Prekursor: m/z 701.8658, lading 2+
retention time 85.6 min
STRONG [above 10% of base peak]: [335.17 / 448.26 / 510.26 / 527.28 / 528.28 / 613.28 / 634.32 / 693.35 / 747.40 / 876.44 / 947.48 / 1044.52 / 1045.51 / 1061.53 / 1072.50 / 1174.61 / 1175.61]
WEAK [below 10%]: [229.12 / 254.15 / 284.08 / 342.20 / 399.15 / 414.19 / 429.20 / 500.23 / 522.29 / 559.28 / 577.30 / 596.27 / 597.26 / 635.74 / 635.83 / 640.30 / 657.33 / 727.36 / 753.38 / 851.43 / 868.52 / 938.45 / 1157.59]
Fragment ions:
335.17 y3
448.26 y4
577.30 y5
634.32 y6
747.40 y7
876.44 y8
947.48 y9
1061.53 y10
1174.61 y11
229.12 b2
342.20 b3
527.28 b5
559.28 y5-H2O
1157.59 y11-NH3
635.83 y12-NH3++
510.26 b5-NH3
938.45 b9-NH3
693.35 precursor-NH3++
429.20 internal ELGE
1175.61 y11 13C
Peptide candidates:
* DLLNAELGEIMGK - 99%
PTMs: none
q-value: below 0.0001
Neutral mass: 1401.717 Da

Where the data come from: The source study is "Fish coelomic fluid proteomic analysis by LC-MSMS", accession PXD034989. Cleaved with trypsin. Instrument = timsTOF Pro.